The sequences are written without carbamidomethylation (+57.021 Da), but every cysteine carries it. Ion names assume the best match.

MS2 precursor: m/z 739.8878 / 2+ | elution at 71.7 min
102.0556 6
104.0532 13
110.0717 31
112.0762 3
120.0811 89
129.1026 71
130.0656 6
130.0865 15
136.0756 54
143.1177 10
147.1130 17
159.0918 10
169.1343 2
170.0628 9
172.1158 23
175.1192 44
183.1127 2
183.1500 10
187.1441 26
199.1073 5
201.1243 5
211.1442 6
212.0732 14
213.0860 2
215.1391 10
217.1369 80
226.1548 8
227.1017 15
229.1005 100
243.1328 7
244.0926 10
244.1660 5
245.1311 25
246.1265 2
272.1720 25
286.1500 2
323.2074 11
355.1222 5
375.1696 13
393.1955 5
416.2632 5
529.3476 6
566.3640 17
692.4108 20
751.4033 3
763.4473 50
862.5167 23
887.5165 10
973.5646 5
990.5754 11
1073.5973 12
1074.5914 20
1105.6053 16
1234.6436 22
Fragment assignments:
175.12,y1
416.26,y3
529.35,y4
692.41,y5
763.45,y6
862.52,y7
990.58,y8
1105.61,y9
1234.64,y10
245.13,b2
286.15,y2-NH3
217.14,a2
102.06,Imm-E
104.05,Imm-M
136.08,Imm-Y
Interpretation: MLEDQVAYLLQR (prob. 99%)
Mods: none
Error: +0.8 ppm
Intensity explained: 37%
Backbone bonds with an ion: 9 of 11
Precursor neutral mass: 1477.761 Da
Stretches of unproven order: M1-L2, L10-Q11

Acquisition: Organism(s): Arabidopsis thaliana. Sample conditions: strain: Col-0; material: roots; treatment: naphthyl acetic acid; dose: 5 µM; time: 3 days after treatment (17 days growth); medium: 0.3x Murashige and Skoog, 1% sucrose, liquid; extract: anti-GFP co-immunoprecipitation of crosslinked microsomes. The protease used was trypsin. The instrument in this experiment was Q Exactive.